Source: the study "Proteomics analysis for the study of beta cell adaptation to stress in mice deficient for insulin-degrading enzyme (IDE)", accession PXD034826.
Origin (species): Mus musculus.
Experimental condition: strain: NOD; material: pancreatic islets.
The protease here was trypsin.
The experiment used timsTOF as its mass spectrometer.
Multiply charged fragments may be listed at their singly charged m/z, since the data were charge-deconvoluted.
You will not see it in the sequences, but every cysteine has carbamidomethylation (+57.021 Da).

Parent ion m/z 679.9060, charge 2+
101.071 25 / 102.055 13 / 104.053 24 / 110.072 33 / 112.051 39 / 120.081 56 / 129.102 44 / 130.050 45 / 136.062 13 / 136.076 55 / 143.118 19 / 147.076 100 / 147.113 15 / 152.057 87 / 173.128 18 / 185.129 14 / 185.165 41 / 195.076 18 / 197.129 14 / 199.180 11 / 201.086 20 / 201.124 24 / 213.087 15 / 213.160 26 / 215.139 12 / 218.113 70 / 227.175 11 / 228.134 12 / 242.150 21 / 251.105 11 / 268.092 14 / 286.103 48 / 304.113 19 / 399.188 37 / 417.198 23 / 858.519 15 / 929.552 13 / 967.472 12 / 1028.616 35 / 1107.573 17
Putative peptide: IVGSKPLYVALAQ
How sure: 85%
Modified residues: none | Molecular formula: C64H107N15O17 | Calculated monoisotopic mass: 1357.7969 Da | Intensity explained: 37% | Neutral mass: 1357.797 Da | Order not shown by the fragments: I1-V2, G3-A10
Peak annotations: 101.071 = immonium Q | 130.050 = y1-NH3 | 136.076 = immonium Y | 147.076 = y1 | 185.165 = a2 | 201.086 = y2-NH3 | 213.160 = b2 | 218.113 = y2 | 1028.616 = b10